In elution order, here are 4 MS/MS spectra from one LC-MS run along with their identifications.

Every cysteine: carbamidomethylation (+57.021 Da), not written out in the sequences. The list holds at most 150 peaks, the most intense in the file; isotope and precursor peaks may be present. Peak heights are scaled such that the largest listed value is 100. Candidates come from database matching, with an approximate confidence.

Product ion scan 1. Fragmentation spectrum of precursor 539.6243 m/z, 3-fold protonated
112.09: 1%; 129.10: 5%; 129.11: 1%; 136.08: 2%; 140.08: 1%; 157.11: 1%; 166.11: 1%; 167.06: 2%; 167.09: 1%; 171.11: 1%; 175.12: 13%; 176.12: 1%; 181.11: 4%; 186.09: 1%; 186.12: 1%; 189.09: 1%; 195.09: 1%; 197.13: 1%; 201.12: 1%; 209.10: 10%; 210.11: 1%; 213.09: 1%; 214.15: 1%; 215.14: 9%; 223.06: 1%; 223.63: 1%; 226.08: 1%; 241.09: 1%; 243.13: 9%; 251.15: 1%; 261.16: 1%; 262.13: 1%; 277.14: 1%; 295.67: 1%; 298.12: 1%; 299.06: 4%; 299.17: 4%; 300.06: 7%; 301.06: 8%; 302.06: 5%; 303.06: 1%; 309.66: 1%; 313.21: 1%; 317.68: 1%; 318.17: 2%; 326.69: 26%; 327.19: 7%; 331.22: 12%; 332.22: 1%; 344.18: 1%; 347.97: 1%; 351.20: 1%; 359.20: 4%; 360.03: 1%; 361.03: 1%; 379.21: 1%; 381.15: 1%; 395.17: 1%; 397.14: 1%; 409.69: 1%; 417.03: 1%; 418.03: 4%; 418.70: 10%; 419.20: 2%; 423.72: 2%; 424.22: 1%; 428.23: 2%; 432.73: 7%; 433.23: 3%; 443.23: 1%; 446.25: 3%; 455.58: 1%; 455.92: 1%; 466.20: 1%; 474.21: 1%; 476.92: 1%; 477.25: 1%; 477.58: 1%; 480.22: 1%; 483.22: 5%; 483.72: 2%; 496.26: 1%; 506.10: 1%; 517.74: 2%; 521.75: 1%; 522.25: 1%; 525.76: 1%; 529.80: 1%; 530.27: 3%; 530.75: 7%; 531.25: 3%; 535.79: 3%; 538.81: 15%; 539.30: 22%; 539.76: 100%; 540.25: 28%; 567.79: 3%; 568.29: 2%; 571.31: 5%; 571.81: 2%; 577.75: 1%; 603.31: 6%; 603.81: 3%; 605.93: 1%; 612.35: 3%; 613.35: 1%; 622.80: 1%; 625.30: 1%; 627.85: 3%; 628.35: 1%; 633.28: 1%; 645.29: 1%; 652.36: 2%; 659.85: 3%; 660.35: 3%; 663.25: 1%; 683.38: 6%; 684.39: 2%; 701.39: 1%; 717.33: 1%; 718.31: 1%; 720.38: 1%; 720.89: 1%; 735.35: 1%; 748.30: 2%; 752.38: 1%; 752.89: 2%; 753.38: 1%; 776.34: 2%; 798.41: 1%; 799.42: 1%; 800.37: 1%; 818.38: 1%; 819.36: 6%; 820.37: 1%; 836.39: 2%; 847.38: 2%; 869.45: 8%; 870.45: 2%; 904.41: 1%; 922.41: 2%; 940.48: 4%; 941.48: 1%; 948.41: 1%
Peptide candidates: {"LGQIAGKPM(ox)DTTGRR": "98%"}
Theoretical neutral mass: 1615.8464 Da | Bonds covered: 7 of 14 | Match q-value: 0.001 | From protein: Enoyl-CoA hydratase/isomerase (FRAAL4713, Q0RGN3)
Fragment matches: 112.09 (imm(R-NH3)), 157.11 (y1-H2O), 166.11 (y2²⁺), 171.11 (b2), 175.12 (y1), 176.12 (y1 iso1), 295.67 (y5²⁺), 299.17 (b3), 313.21 (y2-H2O), 331.22 (y2), 332.22 (y2 iso1), 344.18 (y6-H2O²⁺), 530.27 (y9-H2O²⁺), 535.79 (y10-CH4SO²⁺), 567.79 (y10²⁺), 568.29 (y10²⁺ iso1), 571.31 (y11-CH4SO²⁺), 571.81 (y11-CH4SO²⁺ iso1), 603.31 (y11²⁺), 603.81 (y11²⁺ iso1), 659.85 (y12²⁺), 660.35 (y12²⁺ iso1)

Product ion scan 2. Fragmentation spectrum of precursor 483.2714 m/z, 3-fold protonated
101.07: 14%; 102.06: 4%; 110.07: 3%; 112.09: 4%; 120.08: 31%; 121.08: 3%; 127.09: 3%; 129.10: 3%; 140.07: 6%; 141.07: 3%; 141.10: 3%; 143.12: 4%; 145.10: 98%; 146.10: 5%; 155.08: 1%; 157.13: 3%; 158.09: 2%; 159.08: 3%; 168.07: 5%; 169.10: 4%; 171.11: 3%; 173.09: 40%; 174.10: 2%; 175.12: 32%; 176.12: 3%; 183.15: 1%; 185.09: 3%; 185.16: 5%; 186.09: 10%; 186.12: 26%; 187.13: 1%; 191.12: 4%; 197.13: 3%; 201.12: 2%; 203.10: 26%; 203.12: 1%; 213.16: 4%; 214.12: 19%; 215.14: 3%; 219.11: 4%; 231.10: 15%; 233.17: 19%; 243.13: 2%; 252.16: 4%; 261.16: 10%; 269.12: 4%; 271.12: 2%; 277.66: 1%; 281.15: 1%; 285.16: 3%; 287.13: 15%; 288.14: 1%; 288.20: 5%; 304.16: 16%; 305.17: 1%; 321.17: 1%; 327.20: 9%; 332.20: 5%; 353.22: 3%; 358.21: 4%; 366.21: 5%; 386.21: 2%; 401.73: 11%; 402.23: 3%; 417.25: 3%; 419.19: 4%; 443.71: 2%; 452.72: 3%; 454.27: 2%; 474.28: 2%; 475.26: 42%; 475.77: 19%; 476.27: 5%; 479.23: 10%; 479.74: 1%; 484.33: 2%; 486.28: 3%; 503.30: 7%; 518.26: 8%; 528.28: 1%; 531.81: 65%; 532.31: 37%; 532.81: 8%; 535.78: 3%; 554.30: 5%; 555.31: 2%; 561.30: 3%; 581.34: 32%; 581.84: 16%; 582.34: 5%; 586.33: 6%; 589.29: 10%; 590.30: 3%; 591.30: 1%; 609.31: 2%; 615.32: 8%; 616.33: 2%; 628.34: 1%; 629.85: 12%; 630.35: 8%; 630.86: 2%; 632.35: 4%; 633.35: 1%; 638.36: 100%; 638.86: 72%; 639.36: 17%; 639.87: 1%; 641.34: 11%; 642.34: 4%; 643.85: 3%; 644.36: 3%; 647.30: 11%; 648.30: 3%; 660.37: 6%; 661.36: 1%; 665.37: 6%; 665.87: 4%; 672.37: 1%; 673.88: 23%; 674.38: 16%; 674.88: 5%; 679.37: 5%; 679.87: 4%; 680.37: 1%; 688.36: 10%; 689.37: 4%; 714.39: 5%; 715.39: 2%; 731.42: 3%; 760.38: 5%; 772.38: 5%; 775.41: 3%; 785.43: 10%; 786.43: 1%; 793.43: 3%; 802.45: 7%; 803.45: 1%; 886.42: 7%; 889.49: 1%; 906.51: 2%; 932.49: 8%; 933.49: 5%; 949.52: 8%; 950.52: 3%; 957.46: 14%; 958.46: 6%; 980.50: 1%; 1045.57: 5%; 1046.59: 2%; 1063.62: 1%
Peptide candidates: {"TANVLFAVEATRR": "99%"}
Theoretical neutral mass: 1446.7943 Da | Bonds covered: 10 of 12 | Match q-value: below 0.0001 | From protein: Probable oxidoreductase (FRAAL3850, Q0RJ22)
Fragment matches: 102.06 (imm(E)), 112.09 (imm(R-NH3)), 120.08 (imm(F)), 121.08 (imm(F) iso1), 143.12 (AV-CO internal), 145.10 (a2), 146.10 (a2 iso1), 155.08 (b2-H2O), 158.09 (y1-NH3), 171.11 (AV internal), 173.09 (b2), 174.10 (b2 iso1), 175.12 (y1), 176.12 (y1 iso1), 185.16 (VL-CO internal), 186.09 (AN internal), 186.12 (NV-CO internal), 187.13 (NV-CO internal iso1), 191.12 (FA-CO internal), 213.16 (VL internal), 214.12 (NV internal), 219.11 (FA internal), 233.17 (LF-CO internal), 252.16 (y4²⁺), 261.16 (LF internal), 269.12 (b3-H2O), 285.16 (ANV internal), 287.13 (b3), 327.20 (NVL internal), 332.20 (LFA internal), 358.21 (a4), 366.21 (y6²⁺), 386.21 (b4), 401.73 (y7²⁺), 402.23 (y7²⁺ iso1), 475.26 (y8²⁺), 475.77 (y8²⁺ iso1), 476.27 (y8²⁺ iso2), 486.28 (y4-NH3), 503.30 (y4), 531.81 (y9²⁺), 532.31 (y9²⁺ iso1), 532.81 (y9²⁺ iso2), 581.34 (y10²⁺), 581.84 (y10²⁺ iso1), 582.34 (y10²⁺ iso2), 615.32 (y5-NH3), 628.34 (b6-H2O), 629.85 (y11-NH3²⁺), 630.35 (y11-NH3²⁺ iso1), 630.86 (y11-NH3²⁺ iso2), 632.35 (y5), 638.36 (y11²⁺), 638.86 (y11²⁺ iso1), 639.36 (y11²⁺ iso2), 639.87 (y11²⁺ iso3), 665.37 (y12-NH3²⁺), 665.87 (y12-NH3²⁺ iso1), 673.88 (y12²⁺), 674.38 (y12²⁺ iso1), 674.88 (y12²⁺ iso2), 714.39 (y6-NH3), 715.39 (y6-NH3 iso1), 731.42 (y6), 785.43 (y7-NH3), 786.43 (y7-NH3 iso1), 802.45 (y7), 803.45 (y7 iso1), 932.49 (y8-NH3), 933.49 (y8-NH3 iso1), 949.52 (y8), 950.52 (y8 iso1), 1045.57 (y9-NH3)
Looks chimeric with: TEFLANMSHELR (3+), giving 231.10 (b2), 288.20 (y2), 417.25 (y3), 641.34 (y5), 772.38 (y6), 886.42 (y7), 957.46 (y8)

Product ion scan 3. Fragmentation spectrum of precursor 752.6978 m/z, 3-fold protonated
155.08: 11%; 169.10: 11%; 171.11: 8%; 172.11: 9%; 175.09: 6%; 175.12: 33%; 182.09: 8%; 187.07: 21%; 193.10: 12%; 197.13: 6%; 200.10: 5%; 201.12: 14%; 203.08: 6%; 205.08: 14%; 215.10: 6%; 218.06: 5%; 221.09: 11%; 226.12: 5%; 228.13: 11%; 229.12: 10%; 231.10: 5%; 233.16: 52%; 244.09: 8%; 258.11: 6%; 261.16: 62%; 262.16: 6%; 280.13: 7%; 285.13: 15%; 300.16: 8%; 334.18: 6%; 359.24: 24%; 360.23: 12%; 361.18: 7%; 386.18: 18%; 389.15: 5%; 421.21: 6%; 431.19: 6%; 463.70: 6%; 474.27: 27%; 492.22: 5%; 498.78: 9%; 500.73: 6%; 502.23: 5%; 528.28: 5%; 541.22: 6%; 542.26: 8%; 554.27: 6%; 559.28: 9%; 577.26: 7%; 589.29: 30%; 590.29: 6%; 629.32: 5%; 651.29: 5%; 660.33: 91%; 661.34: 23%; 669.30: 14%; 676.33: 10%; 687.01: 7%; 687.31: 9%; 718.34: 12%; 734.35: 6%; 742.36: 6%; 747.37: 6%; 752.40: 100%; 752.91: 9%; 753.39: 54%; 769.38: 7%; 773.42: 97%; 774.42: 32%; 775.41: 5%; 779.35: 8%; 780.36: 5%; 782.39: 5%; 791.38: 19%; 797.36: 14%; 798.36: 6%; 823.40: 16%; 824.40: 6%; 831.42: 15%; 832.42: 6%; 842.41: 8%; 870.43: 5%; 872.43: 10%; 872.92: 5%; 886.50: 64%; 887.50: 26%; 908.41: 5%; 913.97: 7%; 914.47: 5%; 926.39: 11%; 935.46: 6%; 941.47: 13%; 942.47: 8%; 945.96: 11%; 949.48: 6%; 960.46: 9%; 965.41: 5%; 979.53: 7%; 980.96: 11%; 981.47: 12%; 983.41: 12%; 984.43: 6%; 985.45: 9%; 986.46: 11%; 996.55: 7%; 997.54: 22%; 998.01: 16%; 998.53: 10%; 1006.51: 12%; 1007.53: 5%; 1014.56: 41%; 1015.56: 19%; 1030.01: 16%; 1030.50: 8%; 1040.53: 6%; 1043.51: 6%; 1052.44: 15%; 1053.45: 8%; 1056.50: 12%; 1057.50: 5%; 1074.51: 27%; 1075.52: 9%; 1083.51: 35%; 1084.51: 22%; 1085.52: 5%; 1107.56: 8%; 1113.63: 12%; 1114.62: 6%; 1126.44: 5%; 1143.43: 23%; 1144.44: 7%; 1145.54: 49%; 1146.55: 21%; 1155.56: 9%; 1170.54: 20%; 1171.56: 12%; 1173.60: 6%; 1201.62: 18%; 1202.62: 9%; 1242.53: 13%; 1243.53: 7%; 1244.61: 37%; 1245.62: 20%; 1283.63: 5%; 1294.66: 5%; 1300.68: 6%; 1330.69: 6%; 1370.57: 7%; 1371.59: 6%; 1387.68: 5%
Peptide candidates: {"FHTPADQEGCVQLLADDALR": "99%"}
Theoretical neutral mass: 2255.0641 Da | Bonds covered: 16 of 19 | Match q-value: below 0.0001 | From protein: Type I restriction enzyme endonuclease subunit (FRAAL4994, Q0RFV5)
Fragment matches: 169.10 (PA internal), 175.12 (y1), 187.07 (AD internal), 218.06 (GC internal), 228.13 (VQ internal), 244.09 (DQ internal), 258.11 (QE internal), 285.13 (b2), 300.16 (LAD internal), 359.24 (y3), 386.18 (b3), 463.70 (b8²⁺), 474.27 (y4), 492.22 (b9²⁺), 498.78 (y9-H2O²⁺), 541.22 (PADQE internal), 554.27 (b5), 589.29 (y5), 590.29 (y5 iso1), 651.29 (b6-H2O), 660.33 (y6), 661.34 (y6 iso1), 669.30 (b6), 773.42 (y7), 774.42 (y7 iso1), 779.35 (b7-H2O), 780.36 (b7-H2O iso1), 797.36 (b7), 798.36 (b7 iso1), 886.50 (y8), 887.50 (y8 iso1), 926.39 (b8), 965.41 (b9-H2O), 983.41 (b9), 996.55 (y9-H2O), 997.54 (y9-NH3), 1014.56 (y9), 1015.56 (y9 iso1), 1113.63 (y10), 1114.62 (y10 iso1), 1242.53 (b11), 1243.53 (b11 iso1), 1330.69 (y12), 1370.57 (b12)
Looks chimeric with: GYISPYFVTDADR (2+), giving 221.09 (b2), 334.18 (b3), 361.18 (y3), 421.21 (b4), 577.26 (y5), 676.33 (y6), 823.40 (y7), 986.46 (y8), 1083.51 (y9), 1170.54 (y10), 1283.63 (y11)

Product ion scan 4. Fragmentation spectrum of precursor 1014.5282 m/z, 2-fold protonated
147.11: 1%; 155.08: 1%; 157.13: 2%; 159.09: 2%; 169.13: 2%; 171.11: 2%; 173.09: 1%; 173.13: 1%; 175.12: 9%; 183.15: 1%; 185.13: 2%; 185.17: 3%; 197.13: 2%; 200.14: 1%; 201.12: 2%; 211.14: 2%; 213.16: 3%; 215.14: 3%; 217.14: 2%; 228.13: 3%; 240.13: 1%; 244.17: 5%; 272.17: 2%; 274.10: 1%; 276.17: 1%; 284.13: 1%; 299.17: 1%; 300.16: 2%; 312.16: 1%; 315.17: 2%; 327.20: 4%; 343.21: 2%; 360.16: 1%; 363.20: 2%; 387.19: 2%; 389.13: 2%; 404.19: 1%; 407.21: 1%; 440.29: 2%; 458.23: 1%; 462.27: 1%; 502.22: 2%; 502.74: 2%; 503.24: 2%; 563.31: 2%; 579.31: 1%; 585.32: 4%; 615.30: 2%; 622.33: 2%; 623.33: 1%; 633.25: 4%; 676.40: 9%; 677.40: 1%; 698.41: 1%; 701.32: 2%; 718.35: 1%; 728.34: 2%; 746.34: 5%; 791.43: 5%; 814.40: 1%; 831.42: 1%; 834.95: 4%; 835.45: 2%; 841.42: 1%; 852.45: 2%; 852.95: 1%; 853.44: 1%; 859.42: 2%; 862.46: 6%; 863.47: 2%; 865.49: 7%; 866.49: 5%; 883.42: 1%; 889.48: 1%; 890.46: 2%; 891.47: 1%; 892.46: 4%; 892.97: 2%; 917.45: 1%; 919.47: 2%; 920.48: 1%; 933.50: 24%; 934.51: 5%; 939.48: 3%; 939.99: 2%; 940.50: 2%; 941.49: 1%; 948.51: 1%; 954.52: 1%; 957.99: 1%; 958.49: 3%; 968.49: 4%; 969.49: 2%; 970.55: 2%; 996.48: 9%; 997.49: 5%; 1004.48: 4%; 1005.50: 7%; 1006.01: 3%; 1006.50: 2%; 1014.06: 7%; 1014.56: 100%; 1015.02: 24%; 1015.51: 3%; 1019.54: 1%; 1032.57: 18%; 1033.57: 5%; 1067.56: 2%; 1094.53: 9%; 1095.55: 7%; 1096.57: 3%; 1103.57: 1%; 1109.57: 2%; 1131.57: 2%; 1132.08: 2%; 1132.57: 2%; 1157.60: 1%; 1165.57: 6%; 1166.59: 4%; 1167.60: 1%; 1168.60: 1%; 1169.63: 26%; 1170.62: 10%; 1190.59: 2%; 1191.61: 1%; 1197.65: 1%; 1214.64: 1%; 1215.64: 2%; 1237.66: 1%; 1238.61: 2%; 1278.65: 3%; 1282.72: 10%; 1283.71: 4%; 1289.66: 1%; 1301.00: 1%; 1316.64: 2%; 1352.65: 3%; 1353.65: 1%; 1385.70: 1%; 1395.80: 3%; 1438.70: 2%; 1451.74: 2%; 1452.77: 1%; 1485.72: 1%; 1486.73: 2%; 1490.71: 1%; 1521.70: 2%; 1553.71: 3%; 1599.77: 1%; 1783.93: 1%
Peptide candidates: {"LMDSGELLHVAADLTVTSR": "99%"}
Theoretical neutral mass: 2027.0357 Da | Bonds covered: 15 of 18 | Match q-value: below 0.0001 | From protein: Glutamine amidotransferase type-2 domain-containing protein (FRAAL6624, Q0RBD9)
Fragment matches: 171.11 (VA internal), 173.13 (TV-CO internal), 175.12 (y1), 197.13 (LT-H2O internal), 201.12 (TV internal), 215.14 (LT internal), 217.14 (a2), 274.10 (SGE internal), 300.16 (GEL internal), 360.16 (b3), 363.20 (y3), 389.13 (DSGE internal), 462.27 (y4), 563.31 (y5), 585.32 (y11²⁺), 633.25 (b6), 676.40 (y6), 677.40 (y6 iso1), 698.41 (y13²⁺), 718.35 (a7), 746.34 (b7), 791.43 (y7), 834.95 (y16²⁺), 835.45 (y16²⁺ iso1), 859.42 (b8), 862.46 (y8), 863.47 (y8 iso1), 892.46 (y17²⁺), 892.97 (y17²⁺ iso1), 933.50 (y9), 934.51 (y9 iso1), 957.99 (y18²⁺), 968.49 (a9), 969.49 (a9 iso1), 996.48 (b9), 997.49 (b9 iso1), 1032.57 (y10), 1033.57 (y10 iso1), 1067.56 (a10), 1095.55 (b10), 1166.59 (b11), 1167.60 (b11 iso1), 1169.63 (y11), 1170.62 (y11 iso1), 1282.72 (y12), 1283.71 (y12 iso1), 1352.65 (b13), 1353.65 (b13 iso1), 1395.80 (y13), 1783.93 (y17)

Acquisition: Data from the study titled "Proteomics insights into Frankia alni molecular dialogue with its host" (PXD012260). Sample source (organism): Frankia alni ACN14a. Sample details: strain: ACN14a. Enzyme: trypsin. Instrument = Q Exactive.